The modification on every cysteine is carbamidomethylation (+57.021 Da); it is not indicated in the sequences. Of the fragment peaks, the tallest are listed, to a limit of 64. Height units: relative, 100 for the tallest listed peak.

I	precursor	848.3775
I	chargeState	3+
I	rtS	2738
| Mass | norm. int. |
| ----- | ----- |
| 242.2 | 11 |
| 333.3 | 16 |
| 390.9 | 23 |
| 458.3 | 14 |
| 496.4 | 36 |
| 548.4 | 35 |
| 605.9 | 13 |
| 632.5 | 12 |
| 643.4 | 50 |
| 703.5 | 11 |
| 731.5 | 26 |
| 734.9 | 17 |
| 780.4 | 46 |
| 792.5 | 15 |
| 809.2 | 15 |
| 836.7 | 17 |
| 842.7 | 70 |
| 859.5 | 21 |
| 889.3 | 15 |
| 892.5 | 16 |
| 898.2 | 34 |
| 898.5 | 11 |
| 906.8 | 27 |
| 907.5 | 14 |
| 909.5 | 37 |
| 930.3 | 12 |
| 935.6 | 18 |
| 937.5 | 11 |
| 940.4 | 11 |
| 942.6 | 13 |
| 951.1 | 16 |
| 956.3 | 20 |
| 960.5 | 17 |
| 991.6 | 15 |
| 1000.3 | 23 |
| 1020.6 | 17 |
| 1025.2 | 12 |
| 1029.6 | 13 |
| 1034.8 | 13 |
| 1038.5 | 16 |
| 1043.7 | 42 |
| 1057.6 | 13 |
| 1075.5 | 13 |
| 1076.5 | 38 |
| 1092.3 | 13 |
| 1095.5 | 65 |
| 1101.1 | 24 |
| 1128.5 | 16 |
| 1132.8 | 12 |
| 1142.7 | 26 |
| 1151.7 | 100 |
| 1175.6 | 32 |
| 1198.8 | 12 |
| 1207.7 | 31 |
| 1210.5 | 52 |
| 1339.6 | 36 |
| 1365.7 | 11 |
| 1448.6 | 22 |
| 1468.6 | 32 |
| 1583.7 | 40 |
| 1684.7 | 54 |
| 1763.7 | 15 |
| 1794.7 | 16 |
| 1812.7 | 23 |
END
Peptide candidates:
1. KITDSSVQTDEEDGEEHFYASR (confidence 99%)
Molecular formula: C106H159N29O44
Explained intensity: 70%
Bond coverage: 18 of 21
Taxon: Pogona vitticeps
Neutral mass: 2542.111 Da
Peak assignments:
333.3  y3
496.4  y4
643.4  y5
780.4  y6
390.9  y6(2+)
909.5  y7
1038.5  y8
1095.5  y9
548.4  y9(2+)
1210.5  y10
605.9  y10(2+)
1339.6  y11
1468.6  y12
734.9  y12(2+)
1583.7  y13
792.5  y13(2+)
1684.7  y14
1812.7  y15
906.8  y15(2+)
956.3  y16(2+)
1000.3  y17(2+)
1043.7  y18(2+)
1101.1  y19(2+)
1151.7  y20(2+)
242.2  b2
458.3  b4
632.5  b6
731.5  b7
859.5  b8
960.5  b9
1075.5  b10
1448.6  b13
1763.7  b16
951.1  b17(2+)
892.5  y7-NH3
1142.7  y20-H2O(2+)
1057.6  b10-H2O
1132.8  b20-H2O(2+)
942.6  b9-H2O or b17-NH3(2+)

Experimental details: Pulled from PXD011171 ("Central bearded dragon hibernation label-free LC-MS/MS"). The origin of the sample is Pogona vitticeps. Cleavage enzyme: trypsin. The instrument in this experiment was Orbitrap Fusion Lumos. The fragment scans are low resolution (about ±0.5 m/z).